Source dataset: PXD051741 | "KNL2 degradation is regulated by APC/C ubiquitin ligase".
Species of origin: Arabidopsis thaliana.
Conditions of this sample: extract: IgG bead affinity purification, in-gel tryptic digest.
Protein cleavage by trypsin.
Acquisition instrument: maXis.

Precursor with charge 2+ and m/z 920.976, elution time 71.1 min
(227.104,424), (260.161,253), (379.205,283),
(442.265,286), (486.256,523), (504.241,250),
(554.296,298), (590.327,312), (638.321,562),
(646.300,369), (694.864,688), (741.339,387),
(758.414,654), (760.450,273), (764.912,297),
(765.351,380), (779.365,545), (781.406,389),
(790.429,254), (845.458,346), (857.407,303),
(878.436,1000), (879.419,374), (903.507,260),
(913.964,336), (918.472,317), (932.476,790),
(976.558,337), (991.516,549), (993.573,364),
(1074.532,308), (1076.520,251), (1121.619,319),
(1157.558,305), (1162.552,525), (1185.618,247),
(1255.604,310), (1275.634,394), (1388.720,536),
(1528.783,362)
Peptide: SVDLHPTEPWILASLY
Estimated confidence: favoured
Neutral mass: 1839.937 Da
Marked peaks:
(227.104,424) <unknown>, (260.161,253) <unknown>, (379.205,283) <unknown>,
(442.265,286) <unknown>, (486.256,523) <unknown>, (504.241,250) <unknown>,
(554.296,298) <unknown>, (590.327,312) <unknown>, (638.321,562) <b(11)^2>,
(646.300,369) <unknown>, (694.864,688) <b(12)^2>, (741.339,387) <unknown>,
(758.414,654) <unknown>, (760.450,273) <unknown>, (764.912,297) <unknown>,
(765.351,380) <unknown>, (779.365,545) <unknown>, (781.406,389) <unknown>,
(790.429,254) <unknown>, (845.458,346) <unknown>, (857.407,303) <unknown>,
(878.436,1000) <unknown>, (879.419,374) <b(8)>, (903.507,260) <unknown>,
(913.964,336) <unknown>, (918.472,317) <unknown>, (932.476,790) <unknown>,
(976.558,337) <unknown>, (991.516,549) <unknown>, (993.573,364) <unknown>,
(1074.532,308) <unknown>, (1076.520,251) <unknown>, (1121.619,319) <unknown>,
(1157.558,305) <unknown>, (1162.552,525) <b(10)>, (1185.618,247) <unknown>,
(1255.604,310) <unknown>, (1275.634,394) <b(11)>, (1388.720,536) <b(12)>,
(1528.783,362) <b(14)-H2O>